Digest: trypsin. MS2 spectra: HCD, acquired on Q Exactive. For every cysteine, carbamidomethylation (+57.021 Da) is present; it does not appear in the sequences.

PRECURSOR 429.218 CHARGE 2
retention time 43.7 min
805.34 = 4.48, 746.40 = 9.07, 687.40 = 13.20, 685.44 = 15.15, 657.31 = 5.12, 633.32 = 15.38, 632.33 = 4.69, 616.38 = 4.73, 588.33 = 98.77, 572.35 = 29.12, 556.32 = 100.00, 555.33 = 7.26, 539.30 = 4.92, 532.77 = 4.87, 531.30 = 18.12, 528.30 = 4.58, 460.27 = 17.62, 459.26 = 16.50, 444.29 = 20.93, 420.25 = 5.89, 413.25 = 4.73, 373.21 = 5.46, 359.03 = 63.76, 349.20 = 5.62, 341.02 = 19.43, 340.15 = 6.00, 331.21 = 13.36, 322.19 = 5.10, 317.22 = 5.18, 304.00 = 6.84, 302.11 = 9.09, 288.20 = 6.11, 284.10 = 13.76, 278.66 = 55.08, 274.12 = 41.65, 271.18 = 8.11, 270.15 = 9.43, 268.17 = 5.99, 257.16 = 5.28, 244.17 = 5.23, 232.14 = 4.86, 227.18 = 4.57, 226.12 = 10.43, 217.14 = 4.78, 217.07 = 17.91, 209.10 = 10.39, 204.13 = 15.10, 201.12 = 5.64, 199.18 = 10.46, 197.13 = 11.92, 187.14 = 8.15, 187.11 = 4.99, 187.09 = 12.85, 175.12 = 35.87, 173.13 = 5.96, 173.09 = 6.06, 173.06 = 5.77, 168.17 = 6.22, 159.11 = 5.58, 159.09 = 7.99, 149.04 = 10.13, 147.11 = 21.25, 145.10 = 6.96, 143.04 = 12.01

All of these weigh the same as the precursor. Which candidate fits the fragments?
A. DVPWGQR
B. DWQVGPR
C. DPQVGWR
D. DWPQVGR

DWPQVGR, choice D. Looking at matched b and y ions, we get 1 for A, 4 for B, 1 for C and 7 for D.

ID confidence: secure
Peak identities: 175.12 -> y1, 232.14 -> y2, 331.21 -> y3, 459.26 -> y4, 556.32 -> y5, 278.66 -> y5(2+), 302.11 -> b2, 539.30 -> y5-NH3, 270.15 -> y5-NH3(2+), 284.10 -> b2-H2O, 274.12 -> a2, 159.09 -> immonium W